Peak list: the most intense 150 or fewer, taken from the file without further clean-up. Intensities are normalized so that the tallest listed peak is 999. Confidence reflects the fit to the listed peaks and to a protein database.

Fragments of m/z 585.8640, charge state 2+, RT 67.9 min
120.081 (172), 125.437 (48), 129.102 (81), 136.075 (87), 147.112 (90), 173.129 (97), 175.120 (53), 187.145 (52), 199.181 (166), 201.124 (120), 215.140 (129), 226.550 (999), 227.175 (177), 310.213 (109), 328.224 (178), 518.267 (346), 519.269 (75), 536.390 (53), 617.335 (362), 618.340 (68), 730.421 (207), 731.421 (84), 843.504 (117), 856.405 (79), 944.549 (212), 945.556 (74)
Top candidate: LLTLLVGATNR
Reliability: very strong
Elemental formula: C52H95N15O15
Precursor error: +0.2 ppm
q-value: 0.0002
Measured neutral mass: 1169.713 Da
Identified fragments: 175.120 y_1 +R, 518.267 y_5, 617.335 y_6 +V, 730.421 y_7 +L, 843.504 y_8 +L, 944.549 y_9 +T, 227.175 b_2 +LL, 328.224 b_3 +T, 310.213 b_3-H2O, 199.181 a_2, 187.145 internal-LT-CO, 215.140 internal-LT, 519.269 y_5 iso1, 618.340 y_6 iso1, 731.421 y_7 iso1, 945.556 y_9 iso1

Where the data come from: The sample comes from Fomitopsis pinicola. Protease for the digest: trypsin. MS used: Orbitrap Exploris 480.